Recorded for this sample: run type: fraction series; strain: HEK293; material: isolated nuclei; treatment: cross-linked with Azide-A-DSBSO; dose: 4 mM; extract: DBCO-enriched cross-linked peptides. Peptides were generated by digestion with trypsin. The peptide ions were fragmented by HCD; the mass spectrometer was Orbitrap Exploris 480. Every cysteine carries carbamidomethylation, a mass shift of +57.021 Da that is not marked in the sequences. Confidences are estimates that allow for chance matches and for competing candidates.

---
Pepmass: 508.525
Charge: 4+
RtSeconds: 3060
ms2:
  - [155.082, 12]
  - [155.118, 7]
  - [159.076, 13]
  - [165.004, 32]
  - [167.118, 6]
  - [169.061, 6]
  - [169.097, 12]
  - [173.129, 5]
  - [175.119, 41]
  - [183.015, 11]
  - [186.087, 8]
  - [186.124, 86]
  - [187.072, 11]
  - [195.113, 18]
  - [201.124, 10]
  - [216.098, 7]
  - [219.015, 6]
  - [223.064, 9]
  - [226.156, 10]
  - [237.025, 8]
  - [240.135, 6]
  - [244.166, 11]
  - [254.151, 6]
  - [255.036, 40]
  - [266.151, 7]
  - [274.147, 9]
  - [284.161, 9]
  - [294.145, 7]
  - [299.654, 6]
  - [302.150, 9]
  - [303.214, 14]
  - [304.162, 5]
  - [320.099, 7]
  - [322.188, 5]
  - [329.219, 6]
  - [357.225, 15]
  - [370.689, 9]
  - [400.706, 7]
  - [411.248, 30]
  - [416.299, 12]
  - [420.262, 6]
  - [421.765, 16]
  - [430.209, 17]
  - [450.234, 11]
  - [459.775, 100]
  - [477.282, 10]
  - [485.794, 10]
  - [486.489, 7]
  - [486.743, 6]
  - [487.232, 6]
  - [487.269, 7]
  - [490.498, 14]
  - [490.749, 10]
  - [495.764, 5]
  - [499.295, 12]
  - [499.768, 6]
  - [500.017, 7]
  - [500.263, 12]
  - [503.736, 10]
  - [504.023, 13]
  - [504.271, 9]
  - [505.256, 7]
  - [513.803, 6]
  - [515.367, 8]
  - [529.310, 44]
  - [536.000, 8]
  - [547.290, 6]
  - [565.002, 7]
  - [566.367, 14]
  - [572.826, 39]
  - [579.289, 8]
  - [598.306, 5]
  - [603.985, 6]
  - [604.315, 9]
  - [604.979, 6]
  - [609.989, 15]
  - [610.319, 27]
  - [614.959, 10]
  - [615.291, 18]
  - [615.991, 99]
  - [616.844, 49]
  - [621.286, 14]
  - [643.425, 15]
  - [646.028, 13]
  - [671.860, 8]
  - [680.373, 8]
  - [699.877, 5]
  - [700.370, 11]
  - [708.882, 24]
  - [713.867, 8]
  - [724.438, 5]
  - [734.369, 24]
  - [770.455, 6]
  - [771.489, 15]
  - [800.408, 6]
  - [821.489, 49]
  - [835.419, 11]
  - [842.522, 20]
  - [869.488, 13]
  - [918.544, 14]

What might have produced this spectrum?
GKPGFQGQSSSQAQQVIKR
Estimated probability: 0.99
Runners-up: none

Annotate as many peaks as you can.
b2-NH3 (169.097), y1 (175.119), b2 (186.124), b3-NH3 (266.151), b6-NH3^2+ (299.654), int. PGF (302.150), y2 (303.214), b4-H2O (322.188), b8^2+ (400.706), y3 (416.299), y7^2+ (421.765), int. PGFQ (430.209), y8-NH3^2+ (477.282), y8^2+ (485.794), int. PGFQG (487.232), b5 (487.269), prec-H2O^4+ (504.023), prec-NH3^4+ (504.271), y4 (515.367), y9^2+ (529.310), y10^2+ (572.826), int. PGFQGQ (615.291), y17^3+ (615.991), y5 (643.425), y12-NH3^2+ (671.860), y12^2+ (680.373), y13-H2O^2+ (699.877), y13-NH3^2+ (700.370), y13^2+ (708.882), y6 (771.489), b8 (800.408), y7 (842.522)

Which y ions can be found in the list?
y1, y2, y3, y4, y5, y6, y7, y8, y9, y10, y12, y13 and y17.

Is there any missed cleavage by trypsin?
1, namely after K18.